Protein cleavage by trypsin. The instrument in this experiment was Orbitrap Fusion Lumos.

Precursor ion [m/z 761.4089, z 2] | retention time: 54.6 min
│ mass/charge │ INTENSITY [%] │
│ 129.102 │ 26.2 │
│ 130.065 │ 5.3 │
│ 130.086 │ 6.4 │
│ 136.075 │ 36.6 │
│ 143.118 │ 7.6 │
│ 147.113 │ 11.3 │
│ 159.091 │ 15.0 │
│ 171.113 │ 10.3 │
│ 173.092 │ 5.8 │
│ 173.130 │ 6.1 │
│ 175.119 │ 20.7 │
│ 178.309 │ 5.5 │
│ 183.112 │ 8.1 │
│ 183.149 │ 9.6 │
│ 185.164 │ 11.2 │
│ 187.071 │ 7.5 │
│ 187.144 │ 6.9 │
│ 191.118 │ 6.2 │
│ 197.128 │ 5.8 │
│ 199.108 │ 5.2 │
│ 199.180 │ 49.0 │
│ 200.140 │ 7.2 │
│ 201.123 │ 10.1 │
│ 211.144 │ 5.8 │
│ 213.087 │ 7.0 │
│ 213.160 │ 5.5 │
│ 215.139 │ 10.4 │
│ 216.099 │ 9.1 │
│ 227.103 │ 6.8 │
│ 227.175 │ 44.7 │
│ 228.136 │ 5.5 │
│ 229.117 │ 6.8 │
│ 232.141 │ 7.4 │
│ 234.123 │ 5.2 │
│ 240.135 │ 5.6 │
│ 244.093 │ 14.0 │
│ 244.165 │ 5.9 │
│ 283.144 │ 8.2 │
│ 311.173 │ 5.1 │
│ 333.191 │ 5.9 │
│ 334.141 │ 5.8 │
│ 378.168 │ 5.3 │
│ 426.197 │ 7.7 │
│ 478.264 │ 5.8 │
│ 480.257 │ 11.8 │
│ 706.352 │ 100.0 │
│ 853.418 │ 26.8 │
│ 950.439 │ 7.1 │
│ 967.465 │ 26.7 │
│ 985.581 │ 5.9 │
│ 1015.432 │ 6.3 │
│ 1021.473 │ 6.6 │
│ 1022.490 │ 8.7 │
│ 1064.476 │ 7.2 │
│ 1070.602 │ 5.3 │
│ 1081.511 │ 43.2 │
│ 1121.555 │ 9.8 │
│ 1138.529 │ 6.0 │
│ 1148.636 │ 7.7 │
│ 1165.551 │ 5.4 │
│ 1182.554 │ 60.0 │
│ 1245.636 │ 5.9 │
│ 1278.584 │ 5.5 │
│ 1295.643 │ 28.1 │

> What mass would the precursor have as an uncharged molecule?
Applying (m/z − 1.00728) × 2 yields 1520.803 Da.

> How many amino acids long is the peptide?
A total of 13 residues.

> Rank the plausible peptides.
LLLTNNFPEFTGR, 99%

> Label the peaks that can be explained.
175.12 y1; 232.14 y2; 333.19 y3; 480.26 y4; 706.35 y6; 853.42 y7; 967.47 y8; 1081.51 y9; 1182.55 y10; 1295.64 y11; 227.18 b2; 950.44 y8-NH3; 1064.48 y9-NH3; 199.18 a2; 187.14 int. LT-CO; 197.13 int. LT-H2O; 199.11 int. PE-CO; 215.14 int. LT; 216.10 int. TN; 227.10 int. PE; 378.17 int. EFT

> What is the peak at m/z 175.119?
m/z: 175.119 | Ion: y1 | Description: the last residue (R), charge 1+

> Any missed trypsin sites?
There are none.